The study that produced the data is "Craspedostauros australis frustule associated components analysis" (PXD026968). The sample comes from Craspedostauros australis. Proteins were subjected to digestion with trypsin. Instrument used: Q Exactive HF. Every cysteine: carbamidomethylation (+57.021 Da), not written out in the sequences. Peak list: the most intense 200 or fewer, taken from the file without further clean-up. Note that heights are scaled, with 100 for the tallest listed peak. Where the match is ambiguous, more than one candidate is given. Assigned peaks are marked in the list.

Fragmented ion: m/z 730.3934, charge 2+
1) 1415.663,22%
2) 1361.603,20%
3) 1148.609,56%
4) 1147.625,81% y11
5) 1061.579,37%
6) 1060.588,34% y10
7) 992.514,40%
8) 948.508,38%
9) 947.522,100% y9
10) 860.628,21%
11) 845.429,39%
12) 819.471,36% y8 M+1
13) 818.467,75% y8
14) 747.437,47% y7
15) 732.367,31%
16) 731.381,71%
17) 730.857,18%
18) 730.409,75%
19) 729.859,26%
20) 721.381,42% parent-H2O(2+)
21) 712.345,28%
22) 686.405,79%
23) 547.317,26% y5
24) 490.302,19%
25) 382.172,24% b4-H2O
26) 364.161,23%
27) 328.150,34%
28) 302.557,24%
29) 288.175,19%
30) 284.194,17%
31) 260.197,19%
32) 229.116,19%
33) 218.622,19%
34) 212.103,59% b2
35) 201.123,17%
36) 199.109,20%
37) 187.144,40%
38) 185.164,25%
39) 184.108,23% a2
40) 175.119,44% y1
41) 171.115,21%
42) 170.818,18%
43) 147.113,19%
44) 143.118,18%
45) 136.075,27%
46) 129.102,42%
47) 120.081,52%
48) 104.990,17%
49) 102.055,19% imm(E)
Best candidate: NPTSLEASLTSALR, probability 0.99
Mods: none | Calculated monoisotopic mass: 1458.7678 Da | Explained intensity: 35% | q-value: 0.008